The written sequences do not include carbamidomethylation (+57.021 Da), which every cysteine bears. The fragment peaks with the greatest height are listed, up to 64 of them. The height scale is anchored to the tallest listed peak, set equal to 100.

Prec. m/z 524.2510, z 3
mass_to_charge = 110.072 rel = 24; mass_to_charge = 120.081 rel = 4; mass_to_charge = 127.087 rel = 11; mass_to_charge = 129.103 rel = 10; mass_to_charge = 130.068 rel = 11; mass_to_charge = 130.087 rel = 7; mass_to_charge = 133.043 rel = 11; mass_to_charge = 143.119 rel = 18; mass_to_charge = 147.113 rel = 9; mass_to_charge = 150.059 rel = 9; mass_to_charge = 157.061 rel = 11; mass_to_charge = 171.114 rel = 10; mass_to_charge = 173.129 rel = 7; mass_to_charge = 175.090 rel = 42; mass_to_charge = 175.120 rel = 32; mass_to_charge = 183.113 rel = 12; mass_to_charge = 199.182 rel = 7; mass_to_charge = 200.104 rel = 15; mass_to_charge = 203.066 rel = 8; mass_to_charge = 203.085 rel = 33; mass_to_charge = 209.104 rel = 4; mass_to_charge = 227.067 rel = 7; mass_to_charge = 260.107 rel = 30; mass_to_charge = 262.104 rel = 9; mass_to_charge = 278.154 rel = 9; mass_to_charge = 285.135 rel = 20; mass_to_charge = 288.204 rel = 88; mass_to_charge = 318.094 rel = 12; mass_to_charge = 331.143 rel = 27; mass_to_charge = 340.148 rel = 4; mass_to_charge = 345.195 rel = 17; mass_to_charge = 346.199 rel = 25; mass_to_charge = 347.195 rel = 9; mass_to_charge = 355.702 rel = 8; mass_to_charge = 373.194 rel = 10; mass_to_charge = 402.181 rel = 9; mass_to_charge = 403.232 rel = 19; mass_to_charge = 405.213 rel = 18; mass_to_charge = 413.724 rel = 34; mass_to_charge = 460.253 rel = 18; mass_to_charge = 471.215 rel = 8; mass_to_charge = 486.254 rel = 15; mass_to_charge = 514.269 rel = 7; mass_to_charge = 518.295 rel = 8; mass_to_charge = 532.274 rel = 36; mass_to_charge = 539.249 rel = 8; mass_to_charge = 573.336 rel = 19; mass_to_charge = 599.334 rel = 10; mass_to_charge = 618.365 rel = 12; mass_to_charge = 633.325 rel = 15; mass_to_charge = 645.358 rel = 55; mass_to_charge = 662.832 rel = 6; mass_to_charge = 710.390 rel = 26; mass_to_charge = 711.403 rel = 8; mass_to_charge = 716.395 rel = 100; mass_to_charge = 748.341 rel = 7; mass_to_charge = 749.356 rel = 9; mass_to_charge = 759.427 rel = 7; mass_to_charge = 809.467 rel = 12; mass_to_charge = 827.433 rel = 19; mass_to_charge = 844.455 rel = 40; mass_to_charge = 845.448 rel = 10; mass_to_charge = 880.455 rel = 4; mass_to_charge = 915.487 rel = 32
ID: CSDNDGIVHIAVDR
ID confidence: very likely, 90%
Modifications: only the fixed ones
Chemical formula: C63H103N21O24S
Monoisotopic mass: 1569.7206 Da
Bond coverage: 5 of 13
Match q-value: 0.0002
Organism: Mus musculus
Stretches of unproven order: C1-I7, A11-D13
Fragment matches: 110.072 (immonium H), 133.043 (a1), 175.120 (y1), 355.702 (y6++), 460.253 (y4), 573.336 (y5), 710.390 (y6), 809.467 (y7)
Probably mixed in: MAQALEDLR (2+, m/z 523.77): 203.085 (b2), 288.204 (y2), 331.143 (b3), 402.181 (b4), 403.232 (y3), 532.274 (y4), 645.358 (y5), 716.395 (y6), 844.455 (y7), 915.487 (y8)

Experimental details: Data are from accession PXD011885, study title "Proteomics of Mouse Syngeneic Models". Taxonomy: Mus musculus. Recorded for this sample: strain: EL4; tumor type: T cell lymphoma; extract: membrane-enriched fraction. Digest: trypsin. Which instrument and fragmentation? Q Exactive and HCD.